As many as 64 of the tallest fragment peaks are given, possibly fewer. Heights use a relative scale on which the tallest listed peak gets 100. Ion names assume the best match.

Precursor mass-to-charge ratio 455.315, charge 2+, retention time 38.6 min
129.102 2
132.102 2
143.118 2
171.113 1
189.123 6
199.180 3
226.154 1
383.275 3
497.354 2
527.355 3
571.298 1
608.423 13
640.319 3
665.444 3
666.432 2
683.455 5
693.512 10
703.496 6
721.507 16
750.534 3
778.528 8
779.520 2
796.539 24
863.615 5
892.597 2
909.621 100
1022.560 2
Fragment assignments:
132.102 → y1
189.123 → y2
527.355 → y5
683.455 → y6
796.539 → y7
383.275 → b3
608.423 → b5
721.507 → b6
778.528 → b7
171.113 → y2-H2O
666.432 → y6-NH3
779.520 → y7-NH3
703.496 → b6-H2O
199.180 → a2
693.512 → a6
750.534 → a7
909.621 → parent
226.154 → internal PK
ID: ILRPKIGL
Estimated confidence: confident, 99%
Calculated monoisotopic mass: 908.6171 Da; Explained intensity: 91%; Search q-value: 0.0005; Protein match: Exosome complex component RRP46 (EXOSC5, Q9NQT4); Organism: Homo sapiens; Stretches of unproven order: P4-K5

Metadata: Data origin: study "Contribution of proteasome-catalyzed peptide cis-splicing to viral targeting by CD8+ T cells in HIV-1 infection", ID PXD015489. The sample derives from Homo sapiens. Cells lysed, HLA-I complexes immunoprecipitated with W6/32, peptides acid-eluted, RP-HPLC fractionated (odd/even pools without beta2-microglobulin), label-free LC-MS/MS on Orbitrap Fusion Lumos with de novo sequencing. Sample details: strain: C8166; material: T cell line cells; treatment: uninfected; extract: HLA class I-bound peptides (W6/32 immunoprecipitation). No digest: the peptides were measured without adding a protease. The measurements were made on Orbitrap Fusion Lumos.